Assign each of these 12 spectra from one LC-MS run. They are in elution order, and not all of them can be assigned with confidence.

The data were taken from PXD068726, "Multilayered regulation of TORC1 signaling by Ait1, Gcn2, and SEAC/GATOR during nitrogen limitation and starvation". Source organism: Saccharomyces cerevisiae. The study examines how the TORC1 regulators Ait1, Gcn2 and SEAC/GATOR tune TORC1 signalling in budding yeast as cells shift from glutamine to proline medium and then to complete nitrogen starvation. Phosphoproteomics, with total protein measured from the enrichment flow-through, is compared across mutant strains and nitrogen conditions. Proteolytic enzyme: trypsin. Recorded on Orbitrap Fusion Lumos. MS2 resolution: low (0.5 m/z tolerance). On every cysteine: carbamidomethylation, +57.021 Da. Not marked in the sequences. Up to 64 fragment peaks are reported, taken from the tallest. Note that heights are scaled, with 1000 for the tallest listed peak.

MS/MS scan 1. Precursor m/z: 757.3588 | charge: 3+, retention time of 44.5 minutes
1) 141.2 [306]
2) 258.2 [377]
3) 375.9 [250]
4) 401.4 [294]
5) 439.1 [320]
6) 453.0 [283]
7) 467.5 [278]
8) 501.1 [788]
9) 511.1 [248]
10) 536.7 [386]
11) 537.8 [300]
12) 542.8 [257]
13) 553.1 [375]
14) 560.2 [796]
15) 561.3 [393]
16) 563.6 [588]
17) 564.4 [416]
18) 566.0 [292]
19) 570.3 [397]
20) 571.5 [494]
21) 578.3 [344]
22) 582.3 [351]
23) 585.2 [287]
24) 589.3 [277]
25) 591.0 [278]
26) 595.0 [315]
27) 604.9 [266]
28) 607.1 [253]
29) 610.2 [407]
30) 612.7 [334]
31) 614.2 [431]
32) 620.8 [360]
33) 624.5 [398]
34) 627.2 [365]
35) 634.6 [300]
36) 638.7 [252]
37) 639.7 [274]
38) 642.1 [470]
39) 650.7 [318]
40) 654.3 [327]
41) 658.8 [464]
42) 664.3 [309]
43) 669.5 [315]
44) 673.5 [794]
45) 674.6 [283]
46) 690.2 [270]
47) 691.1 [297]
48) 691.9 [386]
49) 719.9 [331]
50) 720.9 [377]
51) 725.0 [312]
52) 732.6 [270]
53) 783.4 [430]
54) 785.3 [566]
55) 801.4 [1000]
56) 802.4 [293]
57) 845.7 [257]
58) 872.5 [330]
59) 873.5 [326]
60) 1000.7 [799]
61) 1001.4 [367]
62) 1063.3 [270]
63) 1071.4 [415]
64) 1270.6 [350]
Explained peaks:
* 585.2 = y10^2+
* 1270.6 = y11
* 638.7 = y17^3+
* 560.2 = b5
* 673.5 = b6
* 801.4 = b7
* 401.4 = b7^2+
* 872.5 = b8
* 570.3 = y5-H3PO4
* 725.0 = parent-H3PO4^3+
* 561.3 = b5 iso1
* 674.6 = b6 iso1
* 802.4 = b7 iso1
Proposed peptides: {"RSNSDLQAQTASQSQS[Phospho]PEKK": 0.85}
Mass error: +9.2 ppm

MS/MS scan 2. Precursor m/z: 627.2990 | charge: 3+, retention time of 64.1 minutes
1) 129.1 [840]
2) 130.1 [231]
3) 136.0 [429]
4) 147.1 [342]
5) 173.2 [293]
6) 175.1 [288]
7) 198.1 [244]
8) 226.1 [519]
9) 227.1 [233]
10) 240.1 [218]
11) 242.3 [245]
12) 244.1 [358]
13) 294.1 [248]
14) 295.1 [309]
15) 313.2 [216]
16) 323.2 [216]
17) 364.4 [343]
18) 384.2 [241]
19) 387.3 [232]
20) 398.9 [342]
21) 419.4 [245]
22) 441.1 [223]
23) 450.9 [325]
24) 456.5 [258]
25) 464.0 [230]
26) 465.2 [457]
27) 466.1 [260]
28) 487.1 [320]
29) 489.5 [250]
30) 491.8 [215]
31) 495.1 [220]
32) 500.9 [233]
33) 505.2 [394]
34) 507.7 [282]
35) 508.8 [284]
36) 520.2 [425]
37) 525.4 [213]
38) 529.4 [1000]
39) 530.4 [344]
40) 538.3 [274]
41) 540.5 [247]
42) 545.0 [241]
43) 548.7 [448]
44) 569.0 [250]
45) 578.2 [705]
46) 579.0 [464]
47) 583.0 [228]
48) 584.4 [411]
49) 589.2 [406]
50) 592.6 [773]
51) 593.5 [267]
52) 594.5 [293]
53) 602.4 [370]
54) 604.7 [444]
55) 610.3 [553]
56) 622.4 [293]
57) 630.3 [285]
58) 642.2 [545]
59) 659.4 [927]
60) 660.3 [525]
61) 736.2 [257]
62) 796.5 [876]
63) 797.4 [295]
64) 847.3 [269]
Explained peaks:
* 175.1 = y1
* 387.3 = y3
* 602.4 = y5
* 659.4 = y6
* 796.5 = y7
* 505.2 = y9^2+
* 548.7 = y10^2+
* 592.6 = y11^2+
* 642.2 = y12^2+
* 313.2 = b3-NH3
* 660.3 = y6 iso1
* 797.4 = y7 iso1
Proposed peptides: {"QNSS[Phospho]TVSSNVHGNTIVR": 0.55, "QNS[Phospho]STVSSNVHGNTIVR": 0.20, "QNSST[Phospho]VSSNVHGNTIVR": 0.15}
Too few site-determining ions to place the modification firmly.

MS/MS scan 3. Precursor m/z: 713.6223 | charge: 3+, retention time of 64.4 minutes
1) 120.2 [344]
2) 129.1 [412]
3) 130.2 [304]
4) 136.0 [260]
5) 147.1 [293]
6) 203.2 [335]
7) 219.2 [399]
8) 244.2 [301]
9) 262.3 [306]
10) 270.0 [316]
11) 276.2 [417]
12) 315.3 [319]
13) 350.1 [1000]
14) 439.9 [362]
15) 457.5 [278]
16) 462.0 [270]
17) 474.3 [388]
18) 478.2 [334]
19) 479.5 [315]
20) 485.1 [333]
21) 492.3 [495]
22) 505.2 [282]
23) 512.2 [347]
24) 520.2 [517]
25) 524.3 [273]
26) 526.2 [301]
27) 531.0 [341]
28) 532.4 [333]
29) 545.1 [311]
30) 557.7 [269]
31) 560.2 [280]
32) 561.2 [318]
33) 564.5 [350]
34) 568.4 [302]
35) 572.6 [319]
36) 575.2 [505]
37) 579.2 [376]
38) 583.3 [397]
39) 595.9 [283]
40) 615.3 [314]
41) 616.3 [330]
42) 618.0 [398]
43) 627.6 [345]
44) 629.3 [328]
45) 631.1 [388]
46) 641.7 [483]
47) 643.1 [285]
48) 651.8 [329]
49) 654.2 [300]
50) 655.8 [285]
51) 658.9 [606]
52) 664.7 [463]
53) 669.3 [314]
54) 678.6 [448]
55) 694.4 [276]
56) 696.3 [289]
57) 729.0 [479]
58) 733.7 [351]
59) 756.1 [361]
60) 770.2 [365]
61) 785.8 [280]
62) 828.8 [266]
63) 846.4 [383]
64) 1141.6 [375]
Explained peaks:
* 276.2 = y2
* 492.3 = y4
* 629.3 = y5
* 478.2 = y12^3+
* 564.5 = y15^3+
* 203.2 = b2
* 350.1 = b3
* 520.2 = b5
* 462.0 = b9^2+
* 756.1 = b14^2+
* 560.2 = y10-H3PO4^2+
* 120.2 = Imm-F
Proposed peptides: {"SDFVATSQSGSEM[Oxidation]S[Phospho]HSETR": 0.45, "SDFVATSQSGS[Phospho]EM[Oxidation]SHSETR": 0.25, "SDFVATSQS[Phospho]GSEM[Oxidation]SHSETR": 0.15, "SDFVATS[Phospho]QSGSEM[Oxidation]SHSETR": 0.05}
Too few site-determining ions to place the modification firmly.

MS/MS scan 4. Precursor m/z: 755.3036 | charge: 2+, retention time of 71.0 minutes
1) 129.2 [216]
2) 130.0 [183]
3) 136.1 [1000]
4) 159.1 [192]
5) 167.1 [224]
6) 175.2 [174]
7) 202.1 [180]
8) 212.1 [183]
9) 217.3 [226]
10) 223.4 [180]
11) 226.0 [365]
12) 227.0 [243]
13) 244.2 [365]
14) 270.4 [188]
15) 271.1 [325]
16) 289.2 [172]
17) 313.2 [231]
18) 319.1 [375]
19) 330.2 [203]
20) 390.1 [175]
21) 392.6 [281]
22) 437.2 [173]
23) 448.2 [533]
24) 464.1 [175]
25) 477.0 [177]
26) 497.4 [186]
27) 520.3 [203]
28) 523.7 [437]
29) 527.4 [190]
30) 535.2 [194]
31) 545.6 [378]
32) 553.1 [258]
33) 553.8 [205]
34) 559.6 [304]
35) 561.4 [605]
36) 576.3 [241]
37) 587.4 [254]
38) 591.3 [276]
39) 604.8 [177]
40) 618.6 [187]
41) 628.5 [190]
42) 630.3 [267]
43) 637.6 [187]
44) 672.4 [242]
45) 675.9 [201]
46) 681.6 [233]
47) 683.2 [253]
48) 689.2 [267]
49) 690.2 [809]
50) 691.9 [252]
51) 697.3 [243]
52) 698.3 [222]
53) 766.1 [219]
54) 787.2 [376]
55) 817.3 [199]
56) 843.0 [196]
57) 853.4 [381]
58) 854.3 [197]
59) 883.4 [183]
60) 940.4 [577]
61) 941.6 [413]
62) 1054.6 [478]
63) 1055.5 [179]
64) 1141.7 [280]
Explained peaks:
* 175.2 = y1
* 319.1 = y3
* 448.2 = y4
* 561.4 = y5
* 690.2 = y6
* 853.4 = y7
* 940.4 = y8
* 1054.6 = y9
* 1141.7 = y10
* 202.1 = b2
* 672.4 = y6-H2O
* 271.1 = b3-H3PO4
* 553.1 = b5-NH3
* 136.1 = Imm-Y
* 854.3 = y7 iso1
* 941.6 = y8 iso1
* 1055.5 = y9 iso1
Proposed peptides: {"SNS[Phospho]SNSYELESGR": 0.35, "S[Phospho]NSSNSYELESGR": 0.30, "SNSS[Phospho]NSYELESGR": 0.30}
Too few site-determining ions to place the modification firmly.

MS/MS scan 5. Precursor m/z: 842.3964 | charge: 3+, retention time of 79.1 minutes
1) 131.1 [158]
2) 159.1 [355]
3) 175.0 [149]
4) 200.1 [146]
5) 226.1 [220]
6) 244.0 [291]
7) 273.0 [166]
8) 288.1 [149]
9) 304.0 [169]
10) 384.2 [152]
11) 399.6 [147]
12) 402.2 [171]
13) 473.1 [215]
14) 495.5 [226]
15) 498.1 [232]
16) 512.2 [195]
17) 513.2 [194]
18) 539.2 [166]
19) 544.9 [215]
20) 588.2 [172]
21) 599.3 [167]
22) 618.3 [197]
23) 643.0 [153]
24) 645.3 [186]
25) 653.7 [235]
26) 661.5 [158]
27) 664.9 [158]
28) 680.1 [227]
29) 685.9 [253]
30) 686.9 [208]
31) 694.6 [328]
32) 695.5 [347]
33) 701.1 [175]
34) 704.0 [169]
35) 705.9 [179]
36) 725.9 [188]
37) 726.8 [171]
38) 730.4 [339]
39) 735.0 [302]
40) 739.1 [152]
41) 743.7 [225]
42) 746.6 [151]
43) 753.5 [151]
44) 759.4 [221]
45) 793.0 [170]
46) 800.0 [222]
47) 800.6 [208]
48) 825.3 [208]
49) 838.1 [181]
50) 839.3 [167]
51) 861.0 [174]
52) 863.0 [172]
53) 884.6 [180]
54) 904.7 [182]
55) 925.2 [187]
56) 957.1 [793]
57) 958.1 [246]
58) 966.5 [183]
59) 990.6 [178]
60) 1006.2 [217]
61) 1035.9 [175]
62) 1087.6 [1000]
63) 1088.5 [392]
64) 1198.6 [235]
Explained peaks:
* 175.0 = y1
* 304.0 = y2
* 588.2 = y5
* 990.6 = y9
* 1087.6 = y10
* 701.1 = y13^2+
* 800.0 = y15^2+
* 1006.2 = y19^2+
* 159.1 = b2
* 288.1 = b3
* 402.2 = b4
* 1198.6 = y11-NH3
* 863.0 = y17-H3PO4^2+
* 957.1 = y19-H3PO4^2+
* 384.2 = b4-H2O
* 759.4 = b15-H2O^2+
* 131.1 = a2
* 1088.5 = y10 iso1
Proposed peptides: {"SAENISTGS[Phospho]PTGKQPSSEVNLGER": 0.90}
Mass error: +9.1 ppm

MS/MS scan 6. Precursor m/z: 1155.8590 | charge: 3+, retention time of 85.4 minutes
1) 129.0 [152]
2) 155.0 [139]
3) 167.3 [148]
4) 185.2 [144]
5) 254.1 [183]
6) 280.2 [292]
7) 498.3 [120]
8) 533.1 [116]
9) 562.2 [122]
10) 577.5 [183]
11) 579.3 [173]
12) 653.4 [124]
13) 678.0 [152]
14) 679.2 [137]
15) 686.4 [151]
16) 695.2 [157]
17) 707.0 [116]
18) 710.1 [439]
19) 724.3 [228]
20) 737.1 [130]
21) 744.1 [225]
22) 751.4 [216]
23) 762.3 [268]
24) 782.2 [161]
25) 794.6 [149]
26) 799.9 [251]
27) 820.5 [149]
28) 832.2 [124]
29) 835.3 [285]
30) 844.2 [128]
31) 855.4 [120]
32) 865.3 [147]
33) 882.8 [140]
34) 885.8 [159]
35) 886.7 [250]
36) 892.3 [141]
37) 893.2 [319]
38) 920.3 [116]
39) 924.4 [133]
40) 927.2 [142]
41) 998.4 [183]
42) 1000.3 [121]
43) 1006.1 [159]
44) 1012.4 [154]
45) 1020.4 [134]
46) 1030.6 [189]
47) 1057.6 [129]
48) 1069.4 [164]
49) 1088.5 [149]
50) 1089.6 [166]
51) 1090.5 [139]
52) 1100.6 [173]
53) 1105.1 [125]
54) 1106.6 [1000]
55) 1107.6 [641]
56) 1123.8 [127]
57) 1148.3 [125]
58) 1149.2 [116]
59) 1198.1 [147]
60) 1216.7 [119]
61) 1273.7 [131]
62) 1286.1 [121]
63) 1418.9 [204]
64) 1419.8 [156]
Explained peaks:
* 653.4 = y5
* 782.2 = y6
* 1106.6 = y9
* 1418.9 = y12
* 710.1 = y12^2+
* 998.4 = y17^2+
* 1105.1 = y19^2+
* 1286.1 = b24^2+
* 1088.5 = y9-H2O
* 1089.6 = y9-NH3
* 1216.7 = y10-H2O
* 280.2 = b3-H3PO4
* 1273.7 = b13-H3PO4
* 1090.5 = y9-NH3 iso1
* 1107.6 = y9 iso1
* 1419.8 = y12 iso1
Proposed peptides: {"S[Phospho]LPSSSTTNTNSNVPDPST[Phospho]PSKPNLEVNHQR": 0.30, "SLPS[Phospho]SSTTNTNSNVPDPST[Phospho]PSKPNLEVNHQR": 0.20, "SLPSSS[Phospho]TTNTNSNVPDPST[Phospho]PSKPNLEVNHQR": 0.10, "SLPSS[Phospho]STTNTNSNVPDPST[Phospho]PSKPNLEVNHQR": 0.10}
Too few site-determining ions to place the modification firmly.

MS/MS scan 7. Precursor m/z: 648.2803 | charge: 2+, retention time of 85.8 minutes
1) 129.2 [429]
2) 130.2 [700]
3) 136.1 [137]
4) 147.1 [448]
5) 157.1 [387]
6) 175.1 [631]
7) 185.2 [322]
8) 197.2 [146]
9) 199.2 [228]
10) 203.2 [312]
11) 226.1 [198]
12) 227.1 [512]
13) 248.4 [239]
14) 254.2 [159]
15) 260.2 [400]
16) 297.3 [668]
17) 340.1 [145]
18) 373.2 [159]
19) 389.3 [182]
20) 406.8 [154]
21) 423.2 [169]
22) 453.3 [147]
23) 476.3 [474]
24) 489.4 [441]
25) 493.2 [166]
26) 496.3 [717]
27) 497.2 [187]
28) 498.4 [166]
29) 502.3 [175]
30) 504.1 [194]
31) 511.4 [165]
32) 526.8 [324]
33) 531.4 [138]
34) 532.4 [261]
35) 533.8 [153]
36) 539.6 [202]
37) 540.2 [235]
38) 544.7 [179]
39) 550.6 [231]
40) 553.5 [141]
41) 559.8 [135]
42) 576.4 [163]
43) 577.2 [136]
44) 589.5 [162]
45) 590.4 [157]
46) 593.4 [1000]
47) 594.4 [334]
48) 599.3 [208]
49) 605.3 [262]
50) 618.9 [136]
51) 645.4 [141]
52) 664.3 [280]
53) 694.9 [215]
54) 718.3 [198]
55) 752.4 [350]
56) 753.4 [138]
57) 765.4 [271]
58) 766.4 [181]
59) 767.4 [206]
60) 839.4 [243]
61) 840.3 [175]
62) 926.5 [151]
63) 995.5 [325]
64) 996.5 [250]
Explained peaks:
* 147.1 = y1
* 260.2 = y2
* 389.3 = y3
* 476.3 = y4
* 605.3 = y5
* 752.4 = y6
* 839.4 = y7
* 926.5 = y8
* 203.2 = b2
* 129.2 = y1-H2O
* 995.5 = y9-H3PO4
* 185.2 = b2-H2O
* 175.1 = a2
* 599.3 = parent-H3PO4^2+
* 753.4 = y6 iso1
* 996.5 = y9-H3PO4 iso1
Proposed peptides: {"TTS[Phospho]SSFESEIK": 0.75, "TTSS[Phospho]SFESEIK": 0.20}
Too few site-determining ions to place the modification firmly.

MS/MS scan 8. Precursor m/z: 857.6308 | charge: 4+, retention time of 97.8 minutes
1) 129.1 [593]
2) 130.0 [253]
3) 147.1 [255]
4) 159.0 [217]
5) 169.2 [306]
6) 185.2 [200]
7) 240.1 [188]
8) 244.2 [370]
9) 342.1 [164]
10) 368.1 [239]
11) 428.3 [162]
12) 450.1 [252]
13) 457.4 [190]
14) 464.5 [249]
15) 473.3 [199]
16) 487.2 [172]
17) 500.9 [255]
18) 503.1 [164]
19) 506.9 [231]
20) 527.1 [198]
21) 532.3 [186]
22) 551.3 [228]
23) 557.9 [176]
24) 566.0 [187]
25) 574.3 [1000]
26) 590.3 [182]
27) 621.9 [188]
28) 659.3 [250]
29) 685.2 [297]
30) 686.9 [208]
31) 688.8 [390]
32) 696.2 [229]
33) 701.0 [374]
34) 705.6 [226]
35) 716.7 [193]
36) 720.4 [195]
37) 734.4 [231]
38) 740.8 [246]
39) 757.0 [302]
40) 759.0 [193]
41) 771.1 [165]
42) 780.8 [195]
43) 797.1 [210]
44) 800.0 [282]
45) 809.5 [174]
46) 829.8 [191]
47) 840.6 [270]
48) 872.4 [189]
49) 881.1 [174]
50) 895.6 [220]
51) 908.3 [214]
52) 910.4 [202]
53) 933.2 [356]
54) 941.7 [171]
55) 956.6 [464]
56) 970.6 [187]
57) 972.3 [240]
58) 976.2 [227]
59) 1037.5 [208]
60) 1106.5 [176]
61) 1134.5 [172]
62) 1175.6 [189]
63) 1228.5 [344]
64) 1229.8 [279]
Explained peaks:
* 147.1 = y1
* 574.3 = y5
* 1228.5 = y11
* 1134.5 = y21^2+
* 487.2 = b4
* 244.2 = b4^2+
* 933.2 = b8
* 129.1 = y1-H2O
* 685.2 = b6-H2O
* 759.0 = b14-H3PO4^2+
Proposed peptides: {"FGS[Phospho]DTDDDDIDLKPVEGGKDPDNQSLPNSEK": 0.55, "FGSDT[Phospho]DDDDIDLKPVEGGKDPDNQSLPNSEK": 0.25, "FGSDTDDDDIDLKPVEGGKDPDNQS[Phospho]LPNSEK": 0.10}
Too few site-determining ions to place the modification firmly.

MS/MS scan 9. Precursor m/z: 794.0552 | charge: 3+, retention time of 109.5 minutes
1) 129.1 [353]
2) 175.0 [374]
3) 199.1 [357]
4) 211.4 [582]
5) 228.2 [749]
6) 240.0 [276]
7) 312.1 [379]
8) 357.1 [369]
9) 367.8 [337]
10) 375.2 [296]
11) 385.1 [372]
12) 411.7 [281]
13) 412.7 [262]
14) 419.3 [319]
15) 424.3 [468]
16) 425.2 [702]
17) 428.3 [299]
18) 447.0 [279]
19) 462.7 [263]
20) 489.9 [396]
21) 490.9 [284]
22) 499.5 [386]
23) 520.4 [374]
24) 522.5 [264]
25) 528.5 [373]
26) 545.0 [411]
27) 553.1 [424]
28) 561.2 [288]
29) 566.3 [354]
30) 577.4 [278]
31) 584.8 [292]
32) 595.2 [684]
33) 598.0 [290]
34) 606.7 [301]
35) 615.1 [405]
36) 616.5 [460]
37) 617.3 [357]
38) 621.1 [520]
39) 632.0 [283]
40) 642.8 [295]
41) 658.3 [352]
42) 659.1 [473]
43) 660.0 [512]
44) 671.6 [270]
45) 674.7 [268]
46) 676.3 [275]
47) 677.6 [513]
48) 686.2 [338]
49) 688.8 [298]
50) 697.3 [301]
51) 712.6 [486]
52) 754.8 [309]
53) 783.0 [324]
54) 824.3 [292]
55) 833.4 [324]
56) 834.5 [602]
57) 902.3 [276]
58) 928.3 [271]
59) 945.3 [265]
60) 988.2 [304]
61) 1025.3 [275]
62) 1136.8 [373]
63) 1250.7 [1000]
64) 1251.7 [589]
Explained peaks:
* 175.0 = y1
* 312.1 = y2
* 425.2 = y3
* 577.4 = y10^2+
* 676.3 = y12^2+
* 606.7 = y16^3+
* 375.2 = b3
* 566.3 = b10^2+
* 658.3 = b12^2+
* 357.1 = b3-H2O
Proposed peptides: {"VQFSTS[Phospho]VLSTPSNEGNNLIHR": 0.25, "VQFS[Phospho]TSVLSTPSNEGNNLIHR": 0.25, "VQFSTSVLS[Phospho]TPSNEGNNLIHR": 0.20, "VQFST[Phospho]SVLSTPSNEGNNLIHR": 0.15}
Too few site-determining ions to place the modification firmly.

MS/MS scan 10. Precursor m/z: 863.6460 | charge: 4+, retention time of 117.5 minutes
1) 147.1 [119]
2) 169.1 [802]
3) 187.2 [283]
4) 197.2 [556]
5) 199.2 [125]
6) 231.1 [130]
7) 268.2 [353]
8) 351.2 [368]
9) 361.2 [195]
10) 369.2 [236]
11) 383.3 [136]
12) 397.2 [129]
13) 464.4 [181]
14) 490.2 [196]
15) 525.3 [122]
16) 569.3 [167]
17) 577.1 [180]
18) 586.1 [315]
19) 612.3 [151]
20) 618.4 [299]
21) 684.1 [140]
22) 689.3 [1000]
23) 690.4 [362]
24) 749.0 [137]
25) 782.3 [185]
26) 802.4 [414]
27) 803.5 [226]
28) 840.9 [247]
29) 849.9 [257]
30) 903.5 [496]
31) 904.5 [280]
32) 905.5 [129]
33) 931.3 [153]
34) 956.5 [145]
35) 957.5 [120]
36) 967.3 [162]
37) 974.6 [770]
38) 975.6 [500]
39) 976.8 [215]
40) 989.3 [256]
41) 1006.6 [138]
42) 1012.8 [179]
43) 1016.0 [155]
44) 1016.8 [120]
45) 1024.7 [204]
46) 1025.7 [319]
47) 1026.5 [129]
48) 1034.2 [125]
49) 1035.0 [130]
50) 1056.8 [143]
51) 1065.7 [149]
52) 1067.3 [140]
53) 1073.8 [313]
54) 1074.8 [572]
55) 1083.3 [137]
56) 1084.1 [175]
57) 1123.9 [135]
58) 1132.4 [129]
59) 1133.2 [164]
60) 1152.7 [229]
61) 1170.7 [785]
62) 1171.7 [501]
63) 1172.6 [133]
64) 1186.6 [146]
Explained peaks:
* 147.1 = y1
* 361.2 = y3
* 490.2 = y4
* 618.4 = y5
* 689.3 = y6
* 802.4 = y7
* 903.5 = y8
* 974.6 = y9
* 1073.8 = y10
* 1170.7 = y11
* 586.1 = y11^2+
* 1034.2 = y19^2+
* 782.3 = b7
* 1152.7 = y11-H2O
* 383.3 = b4-H3PO4
* 569.3 = b6-H3PO4
* 1186.6 = b11-H3PO4
* 849.9 = b15-H3PO4^2+
* 690.4 = y6 iso1
* 803.5 = y7 iso1
* 904.5 = y8 iso1
* 975.6 = y9 iso1
* 1171.7 = y11 iso1
Proposed peptides: {"KKGS[Phospho]GEDDEEETETT[Phospho]PTSTVPVATIAQETLK": 0.40, "KKGS[Phospho]GEDDEEET[Phospho]ETTPTSTVPVATIAQETLK": 0.15, "KKGS[Phospho]GEDDEEETET[Phospho]TPTSTVPVATIAQETLK": 0.10, "KKGSGEDDEEET[Phospho]ETT[Phospho]PTSTVPVATIAQETLK": 0.05}
Too few site-determining ions to place the modification firmly.

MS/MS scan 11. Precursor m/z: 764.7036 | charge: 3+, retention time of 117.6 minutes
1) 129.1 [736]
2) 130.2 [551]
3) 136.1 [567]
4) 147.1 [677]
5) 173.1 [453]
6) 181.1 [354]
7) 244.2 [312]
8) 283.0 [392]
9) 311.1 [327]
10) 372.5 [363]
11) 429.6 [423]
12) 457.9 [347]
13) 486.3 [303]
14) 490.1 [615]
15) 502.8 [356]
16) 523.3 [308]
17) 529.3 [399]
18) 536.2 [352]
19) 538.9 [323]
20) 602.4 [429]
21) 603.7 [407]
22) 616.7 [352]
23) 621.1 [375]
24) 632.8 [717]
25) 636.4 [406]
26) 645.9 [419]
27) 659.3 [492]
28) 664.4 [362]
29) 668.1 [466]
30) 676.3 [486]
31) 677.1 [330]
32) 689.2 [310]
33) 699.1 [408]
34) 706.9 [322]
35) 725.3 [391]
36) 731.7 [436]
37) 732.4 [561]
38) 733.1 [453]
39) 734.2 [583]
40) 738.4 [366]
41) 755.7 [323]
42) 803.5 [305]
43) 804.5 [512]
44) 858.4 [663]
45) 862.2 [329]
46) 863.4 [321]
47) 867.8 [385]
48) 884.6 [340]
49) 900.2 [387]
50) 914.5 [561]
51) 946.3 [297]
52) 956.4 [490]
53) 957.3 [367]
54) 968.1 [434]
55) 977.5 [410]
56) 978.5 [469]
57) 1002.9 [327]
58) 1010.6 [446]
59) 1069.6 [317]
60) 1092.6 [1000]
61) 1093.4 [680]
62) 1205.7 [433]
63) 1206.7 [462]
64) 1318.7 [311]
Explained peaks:
* 147.1 = y1
* 977.5 = y8
* 1092.6 = y9
* 1205.7 = y10
* 603.7 = y10^2+
* 1318.7 = y11
* 529.3 = b5-H3PO4
* 968.1 = b17-H3PO4^2+
* 946.3 = a8
* 732.4 = parent-H3PO4^3+
* 1093.4 = y9 iso1
Proposed peptides: {"ERSSS[Phospho]FISILDDETRDTLK": 0.35, "ERSSSFIS[Phospho]ILDDETRDTLK": 0.25, "ERSS[Phospho]SFISILDDETRDTLK": 0.20, "ERS[Phospho]SSFISILDDETRDTLK": 0.15}
Too few site-determining ions to place the modification firmly.

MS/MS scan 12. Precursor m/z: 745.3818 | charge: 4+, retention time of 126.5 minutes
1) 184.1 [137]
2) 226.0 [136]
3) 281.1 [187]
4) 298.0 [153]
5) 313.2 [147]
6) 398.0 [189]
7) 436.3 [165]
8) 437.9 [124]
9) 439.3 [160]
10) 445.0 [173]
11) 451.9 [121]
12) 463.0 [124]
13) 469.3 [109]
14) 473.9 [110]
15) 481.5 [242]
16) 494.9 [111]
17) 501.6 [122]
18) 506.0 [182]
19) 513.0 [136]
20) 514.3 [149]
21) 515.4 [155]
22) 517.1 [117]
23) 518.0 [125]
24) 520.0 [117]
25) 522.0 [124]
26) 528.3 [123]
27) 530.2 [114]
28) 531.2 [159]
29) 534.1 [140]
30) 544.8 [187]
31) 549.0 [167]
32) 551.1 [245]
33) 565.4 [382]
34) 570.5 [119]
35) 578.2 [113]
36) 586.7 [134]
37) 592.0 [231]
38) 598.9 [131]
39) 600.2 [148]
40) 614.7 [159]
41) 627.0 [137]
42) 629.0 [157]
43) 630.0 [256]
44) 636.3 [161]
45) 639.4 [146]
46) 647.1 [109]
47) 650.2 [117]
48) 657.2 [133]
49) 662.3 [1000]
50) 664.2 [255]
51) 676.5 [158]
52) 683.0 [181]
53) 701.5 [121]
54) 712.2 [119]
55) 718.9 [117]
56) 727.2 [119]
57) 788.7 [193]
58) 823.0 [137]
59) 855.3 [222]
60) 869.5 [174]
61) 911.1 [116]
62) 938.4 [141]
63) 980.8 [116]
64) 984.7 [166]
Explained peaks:
* 445.0 = y5
* 869.5 = y9
* 855.3 = b7
* 528.3 = y6-H2O
* 226.0 = b2-H2O
* 662.3 = b12-H3PO4^2+
Proposed peptides: {"KDS[Phospho]PSFLPGQQRPTIIS[Phospho]PPILTPGGSK": 0.30}